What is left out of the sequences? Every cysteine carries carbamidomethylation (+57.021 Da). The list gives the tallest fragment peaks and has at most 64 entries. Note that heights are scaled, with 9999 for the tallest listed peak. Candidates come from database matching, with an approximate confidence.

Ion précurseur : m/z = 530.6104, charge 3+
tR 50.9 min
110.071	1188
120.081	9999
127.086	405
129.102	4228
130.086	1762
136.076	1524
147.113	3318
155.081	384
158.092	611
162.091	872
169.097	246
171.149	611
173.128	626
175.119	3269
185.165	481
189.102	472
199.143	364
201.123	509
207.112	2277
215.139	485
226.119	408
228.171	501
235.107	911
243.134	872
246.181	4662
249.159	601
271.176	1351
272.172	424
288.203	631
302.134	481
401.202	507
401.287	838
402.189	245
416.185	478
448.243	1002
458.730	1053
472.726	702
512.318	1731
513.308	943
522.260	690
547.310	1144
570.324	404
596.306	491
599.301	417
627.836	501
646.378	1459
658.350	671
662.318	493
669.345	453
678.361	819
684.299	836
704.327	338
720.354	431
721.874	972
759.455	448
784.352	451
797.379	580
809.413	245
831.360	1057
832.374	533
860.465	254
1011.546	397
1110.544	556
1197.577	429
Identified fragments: 110.071 [imm(H)], 120.081 [imm(F)], 129.102 [y1-H2O], 130.086 [y1-NH3], 147.113 [y1], 171.149 [internal-VV-CO], 199.143 [internal-VV], 207.112 [a2], 228.171 [y2-H2O], 235.107 [b2], 246.181 [y2], 302.134 [internal-VSD], 401.202 [internal-VVSD], 416.185 [b7++], 448.243 [y4], 472.726 [b8++], 522.260 [b9++], 547.310 [y5], 570.324 [y10++], 627.836 [y11++], 646.378 [y6], 678.361 [y12++], 721.874 [y13++], 759.455 [y7], 831.360 [b7], 1011.546 [y9]
Best hit: FSTDKDHLVVSDVK
Reliability: 99%
PTMs: none | Explained intensity: 61% | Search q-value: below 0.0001 | Neutral mass: 1588.809 Da | Residues whose order the peaks leave open: D6-H7, S11-D12

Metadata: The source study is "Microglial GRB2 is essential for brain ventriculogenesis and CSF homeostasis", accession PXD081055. organism=Mus musculus. Experimental condition: material: whole brain; genotype: microglia-specific Grb2 knockout (Cx3cr1-Cre Grb2 fl/fl); health: hydrocephalus. For digestion, trypsin was used. Run on Q Exactive Plus, fragmented with HCD.